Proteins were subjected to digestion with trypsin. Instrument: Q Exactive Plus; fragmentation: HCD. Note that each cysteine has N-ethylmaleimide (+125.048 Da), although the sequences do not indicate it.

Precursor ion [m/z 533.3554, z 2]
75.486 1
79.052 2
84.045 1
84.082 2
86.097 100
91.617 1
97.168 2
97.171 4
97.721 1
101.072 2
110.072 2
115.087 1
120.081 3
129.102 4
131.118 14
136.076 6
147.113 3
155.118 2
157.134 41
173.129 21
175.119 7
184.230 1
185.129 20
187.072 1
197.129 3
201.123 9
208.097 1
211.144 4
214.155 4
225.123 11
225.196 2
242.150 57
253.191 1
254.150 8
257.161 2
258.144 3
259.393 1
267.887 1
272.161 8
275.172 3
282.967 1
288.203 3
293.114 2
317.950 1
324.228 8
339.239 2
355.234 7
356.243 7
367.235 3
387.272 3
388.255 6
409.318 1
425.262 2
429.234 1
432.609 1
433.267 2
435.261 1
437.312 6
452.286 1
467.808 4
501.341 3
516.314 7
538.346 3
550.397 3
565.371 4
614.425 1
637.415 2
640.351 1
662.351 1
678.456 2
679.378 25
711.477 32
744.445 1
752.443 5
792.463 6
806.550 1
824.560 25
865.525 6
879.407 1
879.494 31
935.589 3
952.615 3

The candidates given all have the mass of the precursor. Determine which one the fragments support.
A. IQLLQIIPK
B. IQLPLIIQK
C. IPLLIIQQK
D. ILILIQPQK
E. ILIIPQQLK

B

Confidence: confident, 99%
Annotation: immonium Q-NH3 = 84.045 | immonium K-NH3 = 84.082 | immonium L/I = 86.097 | immonium Q = 101.072 | y1-H2O = 129.102 | y1 = 147.113 | int(LP) = 211.144 | a2 = 214.155 | b2-NH3 = 225.123 | b2 = 242.150 | y2-H2O = 257.161 | y2-NH3 = 258.144 | y2 = 275.172 | int(LPL) = 324.228 | b3 = 355.234 | y6^2+ = 356.243 | y3 = 388.255 | b4-NH3 = 435.261 | int(LPLI) = 437.312 | b4 = 452.286 | y4 = 501.341 | b5 = 565.371 | y5 = 614.425 | b6 = 678.456 | y6 = 711.477 | y7 = 824.560 | y8-NH3 = 935.589 | y8 = 952.615
Probably mixed in: ALSIYEVLR, charge 2, m/z 532.31; its peaks: y1 = 175.119 | b2 = 185.129 | b3 = 272.161 | y2 = 288.203 | y3 = 387.272 | y4 = 516.314 | y5 = 679.378 | y6 = 792.463 | y7 = 879.494